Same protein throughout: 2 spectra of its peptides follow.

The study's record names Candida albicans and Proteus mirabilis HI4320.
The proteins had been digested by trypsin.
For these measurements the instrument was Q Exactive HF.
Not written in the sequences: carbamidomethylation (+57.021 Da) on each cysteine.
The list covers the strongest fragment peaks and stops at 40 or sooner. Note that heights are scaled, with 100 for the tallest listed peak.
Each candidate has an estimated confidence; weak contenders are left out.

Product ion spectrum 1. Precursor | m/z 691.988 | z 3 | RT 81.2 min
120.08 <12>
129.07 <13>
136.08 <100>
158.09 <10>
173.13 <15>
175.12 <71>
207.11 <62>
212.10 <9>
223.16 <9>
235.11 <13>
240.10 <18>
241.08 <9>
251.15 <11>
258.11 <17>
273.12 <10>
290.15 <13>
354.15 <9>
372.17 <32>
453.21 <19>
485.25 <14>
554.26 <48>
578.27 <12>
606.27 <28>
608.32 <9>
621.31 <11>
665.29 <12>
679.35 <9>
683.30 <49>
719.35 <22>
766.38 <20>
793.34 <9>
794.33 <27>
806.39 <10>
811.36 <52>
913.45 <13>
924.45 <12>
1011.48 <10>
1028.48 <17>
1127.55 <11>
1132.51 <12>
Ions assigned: {"175.12": "y1 +R", "290.15": "y2 +D", "453.21": "y3 +Y", "554.26": "y4 +T", "683.30": "y5 +E", "811.36": "y6 +Q", "924.45": "y7 +L", "1011.48": "y8 +S", "235.11": "b2 +AY", "606.27": "b5 +SFH", "719.35": "b6 +I", "806.39": "b7 +S", "158.09": "y1-NH3", "273.12": "y2-NH3", "665.29": "y5-H2O", "793.34": "y6-H2O", "794.33": "y6-NH3", "1132.51": "b10-H2O", "207.11": "a2", "578.27": "a5", "223.16": "int(HI-CO)", "240.10": "int(QE-H2O)", "251.15": "int(HI)", "258.11": "int(QE)", "354.15": "int(SFH-H2O)", "372.17": "int(SFH)", "485.25": "int(SFHI)", "120.08": "Imm-F", "136.08": "Imm-Y"}
Leading candidate: AYSFHISQESLQETYDR
Certainty: confident, 99%

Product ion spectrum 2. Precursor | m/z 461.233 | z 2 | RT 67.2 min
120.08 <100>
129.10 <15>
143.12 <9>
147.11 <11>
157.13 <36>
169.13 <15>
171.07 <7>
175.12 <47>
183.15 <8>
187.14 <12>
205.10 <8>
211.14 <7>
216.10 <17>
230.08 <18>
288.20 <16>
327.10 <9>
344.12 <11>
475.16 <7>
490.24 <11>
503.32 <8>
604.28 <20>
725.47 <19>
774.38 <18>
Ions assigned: {"175.12": "y1 +R", "490.24": "y3 +WE", "604.28": "y4 +N", "774.38": "y6 +GI", "205.10": "b2 +FG", "120.08": "Imm-F"}
Leading candidate: FGINWER
Certainty: confident, 98%

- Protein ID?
  Proline--tRNA ligase (proS, B4F249, Proteus mirabilis).

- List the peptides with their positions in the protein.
  AYSFHISQESLQETYDR (160-176), FGINWER (371-377).

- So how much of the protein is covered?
  Residue count: 24 covered of 571 total (4%).